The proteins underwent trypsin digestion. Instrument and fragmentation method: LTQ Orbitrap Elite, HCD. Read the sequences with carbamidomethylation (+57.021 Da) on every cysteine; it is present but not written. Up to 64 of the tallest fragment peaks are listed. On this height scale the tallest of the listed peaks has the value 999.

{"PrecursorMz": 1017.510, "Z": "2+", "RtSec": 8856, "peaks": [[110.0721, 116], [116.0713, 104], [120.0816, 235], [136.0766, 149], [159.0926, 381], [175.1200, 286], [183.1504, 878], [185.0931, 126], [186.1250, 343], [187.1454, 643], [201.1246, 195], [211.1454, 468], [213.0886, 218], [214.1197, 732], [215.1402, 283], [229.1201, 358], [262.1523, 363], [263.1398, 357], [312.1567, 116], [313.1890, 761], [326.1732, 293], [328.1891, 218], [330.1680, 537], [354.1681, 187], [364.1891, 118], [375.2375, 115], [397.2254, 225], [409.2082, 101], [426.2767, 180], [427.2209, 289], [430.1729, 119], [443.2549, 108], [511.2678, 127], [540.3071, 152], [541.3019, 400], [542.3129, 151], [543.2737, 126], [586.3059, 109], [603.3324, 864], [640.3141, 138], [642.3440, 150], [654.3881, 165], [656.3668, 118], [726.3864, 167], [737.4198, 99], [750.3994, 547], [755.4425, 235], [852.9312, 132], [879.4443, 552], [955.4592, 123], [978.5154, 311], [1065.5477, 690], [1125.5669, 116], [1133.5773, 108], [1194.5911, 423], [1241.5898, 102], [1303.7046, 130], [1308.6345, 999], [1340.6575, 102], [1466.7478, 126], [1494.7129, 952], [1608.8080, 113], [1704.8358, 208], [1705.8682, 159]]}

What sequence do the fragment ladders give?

The precursor ion at m/z 1017.510 carries charge 2+, so its neutral mass is 2033.005 Da.

The y-ion series, read from the C-terminus, with a start of 19.018 (water plus a proton):
y1 175.1200: +156.1022 = R
y2 262.1523: +87.0323 = S
y3 375.2375: +113.0852 = L/I
y5 603.3324: +228.0949 = a gap that could be D + L/I, or E + V, or M + P, or N + N
y6 750.3994: +147.0670 = F
y7 879.4443: +129.0449 = E
y8 978.5154: +99.0711 = V
y9 1065.5477: +87.0323 = S
y10 1194.5911: +129.0434 = E
y11 1308.6345: +114.0434 = N
y12 1494.7129: +186.0784 = W
From the final y ion to the full peptide (MH+): 539.30 = a gap that this step does not resolve

With a proton (1.007) as the starting point, the b ladder from the N-terminus reads:
b2 215.1402: +214.1329 = a gap that could be L/I + T
b3 330.1680: +115.0278 = D
b4 427.2209: +97.0529 = P
b5 540.3071: +113.0862 = L/I
b6 726.3864: +186.0793 = W

Partial sequence: [214.1329]DPLWNESVEF[228.0949]LSR. Leu and Ile weigh the same, so both are written L.

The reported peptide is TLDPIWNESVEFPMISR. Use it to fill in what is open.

TL accounts for the 214.1329 gap (calc. 214.132).
PM accounts for the 228.0949 gap (calc. 228.093).
Total: 2032.993 Da calculated, 2033.005 Da from the precursor.

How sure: 99%
Peak identities:
* 175.1200 = y1
* 262.1523 = y2
* 375.2375 = y3
* 603.3324 = y5
* 750.3994 = y6
* 879.4443 = y7
* 978.5154 = y8
* 1065.5477 = y9
* 1194.5911 = y10
* 1308.6345 = y11
* 1494.7129 = y12
* 852.9312 = y14^2+
* 215.1402 = b2
* 330.1680 = b3
* 427.2209 = b4
* 540.3071 = b5
* 726.3864 = b6
* 586.3059 = y5-NH3
* 312.1567 = b3-H2O
* 409.2082 = b4-H2O
* 187.1454 = a2
* 183.1504 = int(PI-CO)
* 185.0931 = int(DP-CO)
* 201.1246 = int(IS)
* 211.1454 = int(PI)
* 213.0886 = int(DP)
* 229.1201 = int(LD)
* 326.1732 = int(LDP)
* 397.2254 = int(PIW)
* 430.1729 = int(WNE)
* 511.2678 = int(PIWN)
* 640.3141 = int(PIWNE)
* 120.0816 = imm(F)
* 159.0926 = imm(W)